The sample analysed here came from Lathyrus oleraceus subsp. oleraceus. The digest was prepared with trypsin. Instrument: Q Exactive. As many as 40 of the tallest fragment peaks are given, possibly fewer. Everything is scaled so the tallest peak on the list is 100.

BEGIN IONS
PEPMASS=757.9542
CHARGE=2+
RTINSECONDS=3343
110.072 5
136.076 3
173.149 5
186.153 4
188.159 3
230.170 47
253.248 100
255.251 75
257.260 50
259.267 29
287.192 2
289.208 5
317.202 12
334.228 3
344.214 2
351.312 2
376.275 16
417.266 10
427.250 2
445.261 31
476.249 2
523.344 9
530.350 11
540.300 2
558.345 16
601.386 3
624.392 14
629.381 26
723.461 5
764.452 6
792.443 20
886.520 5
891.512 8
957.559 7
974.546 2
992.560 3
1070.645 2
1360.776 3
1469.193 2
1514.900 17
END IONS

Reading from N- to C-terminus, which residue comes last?
Lysine (K)

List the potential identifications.
[TMT6plex]-SQIAYVTFK[TMT6plex]
ID confidence: high

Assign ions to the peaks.
- Y immonium, 136.076
- whole tag, 230.170
- a1, 289.208
- b1, 317.202
- y1, 376.275
- a2, 417.266
- b2-H2O, 427.250
- b2, 445.261
- int QIAY, 476.249
- y2, 523.344
- a3, 530.350
- b3, 558.345
- a4, 601.386
- y3, 624.392
- b4, 629.381
- y4, 723.461
- a5, 764.452
- b5, 792.443
- y5, 886.520
- b6, 891.512
- y6, 957.559
- b7-H2O, 974.546
- b7, 992.560
- y7, 1070.645
- precursor, 1514.900

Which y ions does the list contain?
y1, y2, y3, y4, y5, y6 and y7.

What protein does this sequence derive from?
RRM domain-containing protein (KIW84_024009, A0A9D4YEH8, Pisum sativum), residues 56 to 64.

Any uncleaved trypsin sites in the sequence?
Zero.